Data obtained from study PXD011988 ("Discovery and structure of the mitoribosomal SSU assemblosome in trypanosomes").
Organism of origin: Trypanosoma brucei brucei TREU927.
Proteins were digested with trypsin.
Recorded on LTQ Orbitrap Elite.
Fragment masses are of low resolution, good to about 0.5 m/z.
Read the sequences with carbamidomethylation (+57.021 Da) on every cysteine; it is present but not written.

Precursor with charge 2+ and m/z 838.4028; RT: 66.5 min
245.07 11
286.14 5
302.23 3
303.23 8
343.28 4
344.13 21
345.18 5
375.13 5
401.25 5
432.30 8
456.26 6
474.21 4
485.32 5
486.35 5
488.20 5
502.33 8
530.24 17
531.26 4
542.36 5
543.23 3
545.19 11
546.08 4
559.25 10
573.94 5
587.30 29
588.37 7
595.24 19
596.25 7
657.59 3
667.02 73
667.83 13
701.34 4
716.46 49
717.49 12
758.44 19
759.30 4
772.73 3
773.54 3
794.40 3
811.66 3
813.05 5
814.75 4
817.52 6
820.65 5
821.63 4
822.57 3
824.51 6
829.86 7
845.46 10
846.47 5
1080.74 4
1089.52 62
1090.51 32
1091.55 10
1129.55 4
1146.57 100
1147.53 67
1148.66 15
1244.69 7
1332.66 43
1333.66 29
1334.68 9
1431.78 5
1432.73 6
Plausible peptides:
1. MLVWGPFSYYEQR, 99%
Mods: none
Molecular formula: C80H110N18O20S
Precursor mass error: +2.7 ppm
Bond coverage: 9 of 12
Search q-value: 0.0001
Source protein: AMP-dependent synthetase/ligase domain-containing protein (Tb06.4M18.120, Q584V5)
Species: Trypanosoma brucei
Measured neutral mass: 1674.791 Da
Order taken from the database: M1-L2, P6-F7, Q12-R13
Identified fragments:
1146.57  y9+
667.02  y10++
1147.53  y9+ isotope
1089.52  y8+
716.46  y11++
1332.66  y10+
1090.51  y8+ isotope
1333.66  y10+ isotope
587.30  b5+
344.13  b3+
595.24  y4+
758.44  y5+
530.24  b4+
545.19  y8++
245.07  b2+
845.46  y6+
559.25  a5+
432.30  y3+
303.23  y2+
502.33  a4+
588.37  b5+ isotope
596.25  y4+ isotope
1244.69  b10+
573.94  y9++
846.47  y6+ isotope
286.14  y2-NH3+
1431.78  y11+
759.30  y5+ isotope
531.26  b4+ isotope
1129.55  y9-NH3+